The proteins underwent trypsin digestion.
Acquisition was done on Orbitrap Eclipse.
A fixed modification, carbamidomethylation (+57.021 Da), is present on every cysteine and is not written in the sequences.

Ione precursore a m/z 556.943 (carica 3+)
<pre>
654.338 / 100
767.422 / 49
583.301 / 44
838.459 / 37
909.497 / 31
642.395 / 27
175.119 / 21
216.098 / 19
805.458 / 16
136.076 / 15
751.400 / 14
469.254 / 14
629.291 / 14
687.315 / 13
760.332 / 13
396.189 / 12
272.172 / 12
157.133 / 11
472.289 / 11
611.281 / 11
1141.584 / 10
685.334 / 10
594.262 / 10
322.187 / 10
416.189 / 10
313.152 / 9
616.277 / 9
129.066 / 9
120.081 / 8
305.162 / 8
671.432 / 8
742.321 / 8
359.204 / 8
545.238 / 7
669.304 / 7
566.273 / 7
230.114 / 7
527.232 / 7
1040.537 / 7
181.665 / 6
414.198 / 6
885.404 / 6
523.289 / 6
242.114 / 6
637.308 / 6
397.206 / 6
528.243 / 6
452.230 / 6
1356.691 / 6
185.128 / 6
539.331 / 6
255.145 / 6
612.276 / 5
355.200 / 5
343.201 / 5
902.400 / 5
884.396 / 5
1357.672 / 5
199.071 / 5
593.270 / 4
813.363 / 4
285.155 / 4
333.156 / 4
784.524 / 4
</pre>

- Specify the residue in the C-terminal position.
  Arginine, R.

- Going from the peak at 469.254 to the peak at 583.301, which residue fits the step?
  The difference is 114.047, which corresponds to asparagine (N), residue mass 114.043.

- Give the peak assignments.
  654.34 -> y(5); 767.42 -> y(6); 583.30 -> y(4); 838.46 -> y(7); 909.50 -> y(8); 175.12 -> y(1); 216.10 -> b(2); 469.25 -> y(3); 629.29 -> b(7); 760.33 -> b(8); 157.13 -> internal AL-CO; 611.28 -> b(7)-H2O; 1141.58 -> y(10); 322.19 -> y(2); 313.15 -> b(3); 129.07 -> internal GA; 120.08 -> Imm-F; 305.16 -> y(2)-NH3; 742.32 -> b(8)-H2O; 545.24 -> internal PSGATM; 566.27 -> y(4)-NH3; 230.11 -> internal GAT; 1040.54 -> y(9); 414.20 -> internal PSGAT; 242.11 -> internal PSG; 637.31 -> y(5)-NH3; 528.24 -> b(6); 452.23 -> y(3)-NH3; 185.13 -> internal AL; 902.40 -> b(10); 884.40 -> b(10)-H2O; 199.07 -> b(2)-NH3; 813.36 -> b(9)-H2O; 285.16 -> a(3); 333.16 -> internal ANF

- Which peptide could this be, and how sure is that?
  TNPSGATMAALANFFR (confidence 99%)

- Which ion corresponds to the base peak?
  The ion y(5) accounts for m/z 654.338: the last 5 residues (ANFFR), charge 1+.

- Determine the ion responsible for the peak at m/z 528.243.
  That peak, m/z 528.243, is b(6): the first 6 residues (TNPSGA), charge 1+.